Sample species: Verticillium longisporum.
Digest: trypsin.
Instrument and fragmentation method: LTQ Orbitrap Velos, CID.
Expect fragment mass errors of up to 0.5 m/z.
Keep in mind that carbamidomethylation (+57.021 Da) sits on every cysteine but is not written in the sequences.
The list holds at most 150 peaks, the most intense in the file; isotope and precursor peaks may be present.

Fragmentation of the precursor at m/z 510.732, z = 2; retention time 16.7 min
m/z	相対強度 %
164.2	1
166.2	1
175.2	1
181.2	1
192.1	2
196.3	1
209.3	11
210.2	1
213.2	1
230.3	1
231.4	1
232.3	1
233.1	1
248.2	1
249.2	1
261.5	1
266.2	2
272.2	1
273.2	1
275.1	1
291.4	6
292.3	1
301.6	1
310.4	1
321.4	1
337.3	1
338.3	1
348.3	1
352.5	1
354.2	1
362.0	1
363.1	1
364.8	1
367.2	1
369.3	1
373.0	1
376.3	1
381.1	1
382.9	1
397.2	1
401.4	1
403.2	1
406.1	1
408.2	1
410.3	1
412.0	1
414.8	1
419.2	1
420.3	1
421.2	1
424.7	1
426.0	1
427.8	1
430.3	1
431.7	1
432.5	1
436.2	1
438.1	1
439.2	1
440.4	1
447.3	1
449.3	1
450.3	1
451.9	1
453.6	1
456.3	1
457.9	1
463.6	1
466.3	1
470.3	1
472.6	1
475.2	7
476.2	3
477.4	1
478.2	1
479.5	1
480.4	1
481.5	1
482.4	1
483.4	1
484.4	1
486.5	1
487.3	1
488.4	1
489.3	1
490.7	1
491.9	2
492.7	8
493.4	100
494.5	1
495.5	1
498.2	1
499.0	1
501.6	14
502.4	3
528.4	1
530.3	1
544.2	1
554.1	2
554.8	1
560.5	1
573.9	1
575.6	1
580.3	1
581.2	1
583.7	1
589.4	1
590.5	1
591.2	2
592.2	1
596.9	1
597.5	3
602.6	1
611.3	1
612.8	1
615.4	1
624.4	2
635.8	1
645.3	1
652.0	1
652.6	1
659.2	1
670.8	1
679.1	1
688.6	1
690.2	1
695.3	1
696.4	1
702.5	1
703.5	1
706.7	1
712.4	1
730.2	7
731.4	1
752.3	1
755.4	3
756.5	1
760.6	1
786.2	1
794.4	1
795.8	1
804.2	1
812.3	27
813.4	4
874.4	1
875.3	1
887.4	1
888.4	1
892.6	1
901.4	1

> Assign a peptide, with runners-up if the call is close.
AHGMFADGSK (secure)

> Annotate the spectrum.
m/z 192.1: b2-NH3
m/z 209.3: b2
m/z 291.4: y3
m/z 475.2: y9²⁺
m/z 501.6: p-H2O²⁺
m/z 597.5: b6-H2O
m/z 624.4: y6
m/z 730.2: b7
m/z 755.4: y7
m/z 756.5: y7+i
m/z 812.3: y8
m/z 813.4: y8+i

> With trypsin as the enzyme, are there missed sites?
None.